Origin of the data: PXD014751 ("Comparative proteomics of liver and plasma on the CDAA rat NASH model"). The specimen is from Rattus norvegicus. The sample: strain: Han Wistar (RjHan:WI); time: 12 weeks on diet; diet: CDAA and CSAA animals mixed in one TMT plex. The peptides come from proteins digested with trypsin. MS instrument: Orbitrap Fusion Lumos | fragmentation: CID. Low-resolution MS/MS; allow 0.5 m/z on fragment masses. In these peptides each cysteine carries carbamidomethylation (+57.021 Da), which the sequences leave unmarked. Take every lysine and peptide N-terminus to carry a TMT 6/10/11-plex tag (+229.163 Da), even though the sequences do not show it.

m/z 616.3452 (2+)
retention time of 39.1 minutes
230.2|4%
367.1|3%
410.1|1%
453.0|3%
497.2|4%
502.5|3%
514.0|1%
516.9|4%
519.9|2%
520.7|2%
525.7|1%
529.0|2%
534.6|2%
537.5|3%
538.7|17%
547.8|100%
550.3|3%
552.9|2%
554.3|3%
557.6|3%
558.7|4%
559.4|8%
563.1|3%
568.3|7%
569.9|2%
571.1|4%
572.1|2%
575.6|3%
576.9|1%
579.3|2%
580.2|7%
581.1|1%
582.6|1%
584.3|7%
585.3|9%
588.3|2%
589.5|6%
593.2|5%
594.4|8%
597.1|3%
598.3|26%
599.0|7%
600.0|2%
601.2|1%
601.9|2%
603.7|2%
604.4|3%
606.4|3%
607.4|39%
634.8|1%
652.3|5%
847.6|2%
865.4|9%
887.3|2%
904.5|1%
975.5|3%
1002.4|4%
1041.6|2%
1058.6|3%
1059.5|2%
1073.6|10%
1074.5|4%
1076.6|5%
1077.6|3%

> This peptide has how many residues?
10 residues in total.

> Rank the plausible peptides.
HGRPGIGATH (very high)

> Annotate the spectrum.
538.7: b9++, 580.2: b3+, 581.1: b3+ isotope, 607.4: precursor-H2O++, 652.3: y7+, 865.4: y9+, 975.5: b8+, 1058.6: b9-H2O+, 1076.6: b9+, 1077.6: b9+ isotope

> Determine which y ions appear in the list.
y7 and y9.